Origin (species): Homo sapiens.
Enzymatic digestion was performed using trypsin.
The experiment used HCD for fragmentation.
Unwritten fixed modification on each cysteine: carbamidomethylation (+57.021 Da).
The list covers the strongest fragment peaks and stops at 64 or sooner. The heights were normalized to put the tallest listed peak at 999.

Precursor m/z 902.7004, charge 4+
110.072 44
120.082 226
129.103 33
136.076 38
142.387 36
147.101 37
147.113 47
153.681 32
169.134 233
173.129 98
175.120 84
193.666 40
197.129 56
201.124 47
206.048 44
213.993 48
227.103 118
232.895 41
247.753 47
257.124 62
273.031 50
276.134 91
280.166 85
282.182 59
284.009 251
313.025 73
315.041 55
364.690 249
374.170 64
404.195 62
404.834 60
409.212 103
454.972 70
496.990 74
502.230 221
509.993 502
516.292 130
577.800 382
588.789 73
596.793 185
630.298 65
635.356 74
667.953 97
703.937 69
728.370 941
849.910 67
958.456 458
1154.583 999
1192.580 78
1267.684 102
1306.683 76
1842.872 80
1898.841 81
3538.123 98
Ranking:
- SLPVHTSPQNMLMFQQPEFQLPVTEPDINNR (confidence 90%)
Mods: none
Molecular formula: C159H247N43O49S2
Monoisotopic mass: 3606.7599 Da
Backbone bonds with an ion: 9 of 30
Stretches of unproven order: S1-L2, P3-T6, S7-M11, L12-Q20, P22-V23, T24-E25, P26-D27, I28-N30
Annotated peaks:
- Imm-H, 110.072
- Imm-F, 120.082
- internal PV-CO, 169.134
- a2, 173.129
- y1, 175.120
- internal PV, 197.129
- b2, 201.124
- internal PE, 227.103
- internal QQ, 257.124
- internal FQ, 276.134
- b3-H2O, 280.166
- y6++, 364.690
- internal PEF, 374.170
- internal FQQ, 404.195
- internal QPEF, 502.230
- y4, 516.292
- y10++, 577.800
- b11++, 596.793
- b6, 635.356
- y6, 728.370
- y8, 958.456
- y10, 1154.583
- b11, 1192.580
- y11, 1267.684